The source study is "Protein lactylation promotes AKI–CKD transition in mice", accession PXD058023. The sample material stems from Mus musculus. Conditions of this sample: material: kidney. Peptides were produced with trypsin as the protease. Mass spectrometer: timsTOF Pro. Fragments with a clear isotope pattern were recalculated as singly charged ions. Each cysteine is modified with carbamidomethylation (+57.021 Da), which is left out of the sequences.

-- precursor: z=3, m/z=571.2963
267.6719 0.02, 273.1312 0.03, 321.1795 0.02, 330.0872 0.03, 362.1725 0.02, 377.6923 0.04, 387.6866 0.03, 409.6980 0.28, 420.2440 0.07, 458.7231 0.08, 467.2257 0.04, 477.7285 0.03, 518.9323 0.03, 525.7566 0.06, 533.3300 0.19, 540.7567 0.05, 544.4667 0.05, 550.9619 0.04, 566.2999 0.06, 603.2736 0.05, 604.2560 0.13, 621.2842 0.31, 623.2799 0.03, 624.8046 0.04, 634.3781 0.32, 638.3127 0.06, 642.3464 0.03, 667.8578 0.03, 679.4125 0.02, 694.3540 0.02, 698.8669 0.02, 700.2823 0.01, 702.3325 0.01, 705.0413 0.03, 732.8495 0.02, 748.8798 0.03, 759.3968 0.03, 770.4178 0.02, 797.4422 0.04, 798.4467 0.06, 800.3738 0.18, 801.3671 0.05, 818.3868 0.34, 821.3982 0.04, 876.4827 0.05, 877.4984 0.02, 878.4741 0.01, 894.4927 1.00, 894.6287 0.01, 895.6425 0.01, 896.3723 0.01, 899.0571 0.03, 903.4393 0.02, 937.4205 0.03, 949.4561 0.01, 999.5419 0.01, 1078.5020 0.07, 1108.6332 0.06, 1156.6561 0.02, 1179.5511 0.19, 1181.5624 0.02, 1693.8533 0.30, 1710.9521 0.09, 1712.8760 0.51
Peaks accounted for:
ion	m/z
y3 +SSK	321.18
y4 +V	420.24
y5 +I	533.33
y6 +T	634.38
y7 +Y	797.44
y8 +P	894.49
y9 +K[hydroxyisobutyryl]	1108.63
b5	604.26
b6 +K[hydroxyisobutyryl]	818.39
b6²⁺	409.70
b8 +PY	1078.50
b9 +T	1179.55
y8-H2O	876.48
b6-H2O	800.37
b6-NH3	801.37
b10-NH3²⁺	638.31
int PYT	362.17
Candidates, best first:
1. YHMATK[hydroxyisobutyryl]PYTIVSSK - 90%
Modified residues: hydroxyisobutyrylation on K6
Intensity explained: 55%
Residues the ladder does not order: Y1-T5, S12-K14